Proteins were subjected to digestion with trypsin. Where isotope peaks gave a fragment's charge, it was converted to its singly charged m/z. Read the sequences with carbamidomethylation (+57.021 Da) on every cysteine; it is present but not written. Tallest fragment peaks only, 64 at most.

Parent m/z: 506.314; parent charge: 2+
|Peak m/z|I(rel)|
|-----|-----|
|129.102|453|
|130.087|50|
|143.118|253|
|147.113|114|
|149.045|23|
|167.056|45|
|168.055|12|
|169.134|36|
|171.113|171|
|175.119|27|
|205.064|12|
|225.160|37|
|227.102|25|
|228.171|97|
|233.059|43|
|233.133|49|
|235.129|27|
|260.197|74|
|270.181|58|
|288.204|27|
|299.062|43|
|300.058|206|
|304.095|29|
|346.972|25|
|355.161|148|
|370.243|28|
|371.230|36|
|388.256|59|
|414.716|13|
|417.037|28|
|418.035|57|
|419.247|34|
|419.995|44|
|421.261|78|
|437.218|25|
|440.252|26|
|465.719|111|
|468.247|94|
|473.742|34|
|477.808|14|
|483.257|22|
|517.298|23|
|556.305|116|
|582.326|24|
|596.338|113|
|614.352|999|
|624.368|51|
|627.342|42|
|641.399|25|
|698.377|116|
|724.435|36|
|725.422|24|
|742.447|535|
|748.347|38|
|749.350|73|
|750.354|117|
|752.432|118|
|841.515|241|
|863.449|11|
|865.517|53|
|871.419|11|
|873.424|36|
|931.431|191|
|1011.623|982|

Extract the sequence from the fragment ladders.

Neutral precursor mass: 1010.613 Da, from m/z 506.314 at charge 2+.

Beginning at water plus a proton (19.018), read the y ions from the C-terminus:
y1 147.113: +128.095 = K
y2 260.197: +113.084 = L/I
y3 388.256: +128.059 = Q
y4 517.298: +129.042 = E
y5 614.352: +97.054 = P
y6 742.447: +128.095 = K
y7 841.515: +99.068 = V
Intact peptide (MH+) less the final y ion: 170.11 = a gap that may be A + V, or G + L/I (this step gives no order)

b series from the N-terminal end, starting value H+ (1.007):
b2 171.113: +170.106 = a gap that may be A + V, or G + L/I (this step gives no order)
b3 270.181: +99.068 = V
b? 624.368: +354.187 = a stretch that the mass alone does not identify
b? 752.432: +128.064 = Q
b? 865.517: +113.085 = L/I
The last b ion falls 128.09 short of MH+ minus water, which corresponds to K

So far the sequence reads [gap 170.106]VKPEQLK, with masses in place of the unread parts. I and L are not distinguished.

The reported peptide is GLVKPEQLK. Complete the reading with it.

GL weighs 170.106, for the gap of 170.106.
Peptide mass: 1010.612 Da (calculated).

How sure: 99%
Fragment matches: 614.352 (y5), 1011.623 (precursor), 742.447 (y6), 129.102 (y1-H2O), 143.118 (a2), 841.515 (y7), 171.113 (b2), 355.161 (int. PEQ), 752.432 (b7), 147.113 (y1), 596.338 (y5-H2O), 228.171 (int. VK), 468.247 (int. PEQL), 421.261 (y7++), 260.197 (y2), 388.256 (y3), 270.181 (b3), 865.517 (b8), 624.368 (b6), 130.087 (y1-NH3), 371.230 (y3-NH3), 724.435 (y6-H2O), 370.243 (y3-H2O), 227.102 (int. PE), 725.422 (y6-NH3), 517.298 (y4), 483.257 (int. KPEQ), 477.808 (y8++)